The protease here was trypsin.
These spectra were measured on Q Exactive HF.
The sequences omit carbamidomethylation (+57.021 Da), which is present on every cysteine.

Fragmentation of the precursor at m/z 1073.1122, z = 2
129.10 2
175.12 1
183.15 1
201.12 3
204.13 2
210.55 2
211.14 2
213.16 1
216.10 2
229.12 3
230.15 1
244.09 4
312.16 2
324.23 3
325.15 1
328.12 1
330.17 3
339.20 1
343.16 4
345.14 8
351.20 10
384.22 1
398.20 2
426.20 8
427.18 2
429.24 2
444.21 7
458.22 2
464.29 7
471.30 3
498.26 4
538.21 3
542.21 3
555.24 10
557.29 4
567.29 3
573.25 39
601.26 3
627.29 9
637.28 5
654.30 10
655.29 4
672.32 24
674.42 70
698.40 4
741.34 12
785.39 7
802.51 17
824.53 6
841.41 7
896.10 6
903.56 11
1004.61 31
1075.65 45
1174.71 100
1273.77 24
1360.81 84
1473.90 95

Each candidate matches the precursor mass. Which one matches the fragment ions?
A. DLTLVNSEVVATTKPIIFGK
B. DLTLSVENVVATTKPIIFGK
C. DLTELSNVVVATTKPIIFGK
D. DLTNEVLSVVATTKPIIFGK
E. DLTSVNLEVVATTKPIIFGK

DLTNEVLSVVATTKPIIFGK, choice D. Count the b and y ions that match: 12 for A, 12 for B, 12 for C, 18 for D and 12 for E.

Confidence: 99%
Peaks accounted for:
y1-H2O 129.10
PI-CO internal 183.15
a2 201.12
y2 204.13
PI internal 211.14
VL internal 213.16
TN internal 216.10
b2 229.12
TK internal 230.15
NE internal 244.09
b3-H2O 312.16
PII internal 324.23
b3 330.17
NEV internal 343.16
TNE internal 345.14
y3 351.20
b4-H2O 426.20
b4-NH3 427.18
b4 444.21
LTNE internal 458.22
y4 464.29
b5-H2O 555.24
b5 573.25
b6-H2O 654.30
b6-NH3 655.29
b6 672.32
y6 674.42
b7 785.39
y7 802.51
y8 903.56
y9 1004.61
y10 1075.65
y11 1174.71
y12 1273.77
y13 1360.81
y14 1473.90